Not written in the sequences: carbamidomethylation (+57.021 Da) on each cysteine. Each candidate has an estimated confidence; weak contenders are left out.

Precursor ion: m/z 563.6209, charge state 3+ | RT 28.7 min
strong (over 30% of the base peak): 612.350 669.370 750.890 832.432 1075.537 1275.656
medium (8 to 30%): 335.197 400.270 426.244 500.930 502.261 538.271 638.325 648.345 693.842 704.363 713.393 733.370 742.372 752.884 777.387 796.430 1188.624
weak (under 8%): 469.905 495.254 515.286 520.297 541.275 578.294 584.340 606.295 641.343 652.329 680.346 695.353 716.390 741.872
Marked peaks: nothing assigned
Possible sequences: not identified

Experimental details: Species sampled: Arabidopsis thaliana. Recorded for this sample: strain: Col-0; time: 2.5 weeks growth; medium: soil, 16 hour photoperiod. Enzymatic digestion was performed using trypsin. Instrument for these spectra: Q Exactive.